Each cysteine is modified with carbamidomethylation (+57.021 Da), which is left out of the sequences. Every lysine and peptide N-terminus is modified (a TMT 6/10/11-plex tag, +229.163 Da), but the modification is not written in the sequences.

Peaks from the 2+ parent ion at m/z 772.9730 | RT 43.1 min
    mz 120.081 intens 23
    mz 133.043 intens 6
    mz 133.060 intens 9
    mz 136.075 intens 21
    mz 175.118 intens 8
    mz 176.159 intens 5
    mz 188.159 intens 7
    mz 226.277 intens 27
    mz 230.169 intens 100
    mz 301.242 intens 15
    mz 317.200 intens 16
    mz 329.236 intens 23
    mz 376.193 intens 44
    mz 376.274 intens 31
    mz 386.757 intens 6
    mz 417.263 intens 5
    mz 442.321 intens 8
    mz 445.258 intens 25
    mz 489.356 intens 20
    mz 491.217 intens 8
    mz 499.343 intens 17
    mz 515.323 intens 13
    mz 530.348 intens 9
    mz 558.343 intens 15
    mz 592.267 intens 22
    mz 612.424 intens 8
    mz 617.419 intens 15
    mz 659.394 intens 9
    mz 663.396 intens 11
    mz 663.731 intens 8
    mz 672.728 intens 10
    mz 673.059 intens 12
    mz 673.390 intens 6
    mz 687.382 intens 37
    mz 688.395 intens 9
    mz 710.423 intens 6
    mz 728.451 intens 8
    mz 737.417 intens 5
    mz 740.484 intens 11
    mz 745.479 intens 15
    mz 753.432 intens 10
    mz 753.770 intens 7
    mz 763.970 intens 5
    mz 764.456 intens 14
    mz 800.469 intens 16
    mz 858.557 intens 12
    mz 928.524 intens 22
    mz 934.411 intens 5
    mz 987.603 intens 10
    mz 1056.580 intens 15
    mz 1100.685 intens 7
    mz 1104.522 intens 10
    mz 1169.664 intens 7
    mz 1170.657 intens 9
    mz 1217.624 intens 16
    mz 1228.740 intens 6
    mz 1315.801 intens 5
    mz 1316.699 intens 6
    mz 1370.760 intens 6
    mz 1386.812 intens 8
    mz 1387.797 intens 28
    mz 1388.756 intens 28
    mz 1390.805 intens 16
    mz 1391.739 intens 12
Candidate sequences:
#1 SQLELQQLK (confidence 99%)
Elemental formula: C63[13C]8H123N15[15N]2O20
Calculated mass: 1543.9339 Da
Bonds covered: 8 of 8
Protein match: Breast cancer anti-estrogen resistance protein 1 (BCAR1, P56945)
Neutral mass: 1543.931 Da
Peak annotations:
- tag ion, 230.169
- b1, 317.200
- y1, 376.274
- a2, 417.263
- b2, 445.258
- y2, 489.356
- a3, 530.348
- b3, 558.343
- y3, 617.419
- a4, 659.394
- b4, 687.382
- y4-NH3, 728.451
- y4, 745.479
- prec-H2O²⁺, 763.970
- prec-NH3²⁺, 764.456
- b5, 800.469
- y5, 858.557
- b6, 928.524
- y6, 987.603
- b7, 1056.580
- y7, 1100.685
- b8, 1169.664
- b8 isotope, 1170.657
- y8, 1228.740

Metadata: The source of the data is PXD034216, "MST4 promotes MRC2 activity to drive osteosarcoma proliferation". The sample was prepared from Homo sapiens. The sample: strain: SaOS-2; material: osteosarcoma cells; tmt mix: MST4 overexpression and empty vector control, three replicates each. The peptides come from proteins digested with trypsin. Setup: Orbitrap Fusion, HCD.